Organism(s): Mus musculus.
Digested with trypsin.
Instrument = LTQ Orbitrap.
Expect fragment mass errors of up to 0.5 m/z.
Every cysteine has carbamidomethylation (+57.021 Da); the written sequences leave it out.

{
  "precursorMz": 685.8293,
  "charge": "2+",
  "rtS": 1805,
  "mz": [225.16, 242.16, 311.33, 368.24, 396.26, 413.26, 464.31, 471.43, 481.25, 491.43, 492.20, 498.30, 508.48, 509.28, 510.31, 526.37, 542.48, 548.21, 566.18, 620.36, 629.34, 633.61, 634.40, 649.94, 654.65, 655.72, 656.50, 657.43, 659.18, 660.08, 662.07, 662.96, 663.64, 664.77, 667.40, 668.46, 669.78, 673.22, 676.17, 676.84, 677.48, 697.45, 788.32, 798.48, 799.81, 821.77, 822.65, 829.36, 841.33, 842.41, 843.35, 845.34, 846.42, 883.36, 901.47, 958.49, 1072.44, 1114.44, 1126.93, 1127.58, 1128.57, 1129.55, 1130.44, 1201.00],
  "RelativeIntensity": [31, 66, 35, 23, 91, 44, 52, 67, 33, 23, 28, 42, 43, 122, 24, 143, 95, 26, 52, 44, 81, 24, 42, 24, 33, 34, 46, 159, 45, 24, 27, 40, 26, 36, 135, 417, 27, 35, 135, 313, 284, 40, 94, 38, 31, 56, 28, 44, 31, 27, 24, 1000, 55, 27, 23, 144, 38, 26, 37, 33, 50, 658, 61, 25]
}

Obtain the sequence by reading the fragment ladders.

Precursor record: m/z 685.8293 | charge 2+ | neutral mass 1369.644 Da.

y series read C-terminus first; origin at water plus a proton (19.018):
y? 311.33: +292.31 = a gap that could be E + Y
y? 471.43: +160.10 = C(+57.02)
y? 542.48: +71.05 = A
y? 657.43: +114.95 = D
y? 788.32: +130.89 = M
y? 845.34: +57.02 = G
y? 958.49: +113.15 = L/I
y? 1072.44: +113.95 = N
y? 1129.55: +57.11 = G
From the last y ion to the whole peptide (MH+): 241.10 = a gap that could be K/Q + L/I

b series, read from the N-terminus, starting from a proton (1.007):
b2 242.16: +241.15 = a gap that could be K/Q + L/I
b4 413.26: +171.10 = a gap that could be G + N
b5 526.37: +113.11 = L/I
b? 829.36: +302.99 = a gap that could be F + R, or M(+15.99) + R

Partial sequence: <241.15>GNLGMDAC<292.31>. Mass does not tell L from I, so L stands for either.

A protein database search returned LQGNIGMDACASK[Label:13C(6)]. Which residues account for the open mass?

The gap of 241.15 is LQ, calculated 241.143.
The gap of 292.31 is ASK[Label:13C(6)], calculated 292.184.
Its calculated mass is 1369.643 Da, and the precursor gives 1369.644.

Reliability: high, 99%
Ions assigned:
845.34  y8
1129.55  y11
676.84  prec-18^2+
657.43  y6
958.49  y9
526.37  b5
509.28  b5-17
542.48  y5
788.32  y7
396.26  b4-17
629.34  y12^2+
471.43  y4
242.16  b2
1130.44  y11 M+1
846.42  y8 M+1
829.36  b8
413.26  b4
508.48  b5-18
498.30  a5
697.45  b7-17
1072.44  y10
311.33  y3
225.16  b2-17
883.36  b9-17
1114.44  b11-17
510.31  b5-17 M+1